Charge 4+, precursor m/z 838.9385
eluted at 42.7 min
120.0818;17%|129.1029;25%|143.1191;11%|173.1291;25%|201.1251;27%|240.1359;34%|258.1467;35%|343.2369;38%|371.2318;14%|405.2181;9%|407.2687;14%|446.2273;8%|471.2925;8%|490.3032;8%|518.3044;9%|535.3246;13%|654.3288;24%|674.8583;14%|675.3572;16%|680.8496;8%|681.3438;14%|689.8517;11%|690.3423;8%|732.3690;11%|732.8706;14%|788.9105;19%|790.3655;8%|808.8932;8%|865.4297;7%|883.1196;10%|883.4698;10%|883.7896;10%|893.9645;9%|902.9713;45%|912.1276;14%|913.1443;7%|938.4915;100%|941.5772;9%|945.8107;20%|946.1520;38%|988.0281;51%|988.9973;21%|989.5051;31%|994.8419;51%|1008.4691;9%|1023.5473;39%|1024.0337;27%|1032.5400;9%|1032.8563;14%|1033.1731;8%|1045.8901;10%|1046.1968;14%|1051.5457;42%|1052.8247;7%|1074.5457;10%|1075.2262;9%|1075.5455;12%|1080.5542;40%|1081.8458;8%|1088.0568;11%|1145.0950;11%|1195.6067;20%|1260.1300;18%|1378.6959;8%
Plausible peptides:
  LSGLFTSKETNEAVAEVLDEYDRHIQFIK: 99%
PTMs: none; Formula: C150H234N38O49; Cleavages seen: 21 of 28; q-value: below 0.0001
Annotation:
* 120.0818 = imm F
* 129.1029 = y1-H2O
* 173.1291 = a2
* 201.1251 = b2
* 240.1359 = b3-H2O
* 258.1467 = b3
* 343.2369 = a4
* 371.2318 = b4
* 405.2181 = SGLF internal
* 407.2687 = y3
* 446.2273 = TSKE internal
* 471.2925 = y7^2+
* 490.3032 = a5
* 518.3044 = b5
* 535.3246 = y4
* 654.3288 = b12^2+
* 674.8583 = y10^2+
* 675.3572 = y10^2+ M+1
* 680.8496 = b13-H2O^2+
* 681.3438 = b13-NH3^2+
* 689.8517 = b13^2+
* 732.3690 = y11^2+
* 732.8706 = y11^2+ M+1
* 788.9105 = y12^2+
* 883.1196 = y22^3+
* 893.9645 = y14-H2O^2+
* 902.9713 = y14^2+
* 912.1276 = y23^3+
* 938.4915 = y15^2+
* 941.5772 = y7
* 945.8107 = y24^3+
* 946.1520 = y24^3+ M+1
* 988.0281 = y16^2+
* 994.8419 = y25^3+
* 1023.5473 = y17^2+
* 1032.5400 = y26^3+
* 1051.5457 = y27^3+
* 1080.5542 = y28^3+
* 1088.0568 = y18^2+
* 1145.0950 = y19^2+
* 1195.6067 = y20^2+
* 1260.1300 = y21^2+
* 1378.6959 = b13

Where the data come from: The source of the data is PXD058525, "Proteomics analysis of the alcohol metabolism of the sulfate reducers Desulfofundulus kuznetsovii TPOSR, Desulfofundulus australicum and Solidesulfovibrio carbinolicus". The sample: material: cells; genotype: wild type; treatment: electron donor: ethanol; dose: 20 mM; medium: sulfate basal medium with cobalt and vitamin B12; time: mid-exponential phase. For digestion, trypsin was used. Mass spectrometer: Orbitrap Exploris 480. Fragmentation method: HCD.